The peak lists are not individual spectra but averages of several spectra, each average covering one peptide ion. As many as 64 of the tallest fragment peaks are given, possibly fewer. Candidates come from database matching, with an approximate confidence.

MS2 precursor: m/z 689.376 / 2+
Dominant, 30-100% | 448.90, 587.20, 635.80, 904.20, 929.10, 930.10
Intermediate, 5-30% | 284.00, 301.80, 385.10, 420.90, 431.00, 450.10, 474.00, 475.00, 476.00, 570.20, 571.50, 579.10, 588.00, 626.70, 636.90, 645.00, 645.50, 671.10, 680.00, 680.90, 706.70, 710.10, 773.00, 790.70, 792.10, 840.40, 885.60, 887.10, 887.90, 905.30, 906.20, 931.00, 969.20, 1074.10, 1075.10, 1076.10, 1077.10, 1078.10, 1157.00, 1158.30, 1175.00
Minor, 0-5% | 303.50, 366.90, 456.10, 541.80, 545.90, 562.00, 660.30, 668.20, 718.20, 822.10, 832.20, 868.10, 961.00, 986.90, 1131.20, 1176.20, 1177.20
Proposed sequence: STIFPNMIGLTIA [0.99]
Monoisotopic mass: 1376.7374 Da; Share of listed intensity explained: 52%; Source protein: Small ribosomal subunit protein uS19 (rpsS, P0A7U3); Position in protein: 38-50; Residues whose order the peaks leave open: S1-I3, T11-A13
Peak annotations:
  474.00 y5
  587.20 y6 +I
  718.20 y7 +M
  832.20 y8 +N
  929.10 y9 +P
  1076.10 y10 +F
  301.80 b3 +STI
  448.90 b4 +F
  545.90 b5 +P
  904.20 b8 +NMI
  961.00 b9 +G
  1074.10 b10 +L
  284.00 b3-H2O
  431.00 b4-H2O
  773.00 b7-H2O
  887.10 b8-NH3
  1158.30 b11-NH3
  420.90 a4
  475.00 y5 M+1
  905.30 b8 M+1
  930.10 y9 M+1
  1075.10 b10 M+1
  1077.10 y10 M+1

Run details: Organism(s): Escherichia coli. These are CID spectra. Low-resolution MS/MS; allow 0.5 m/z on fragment masses.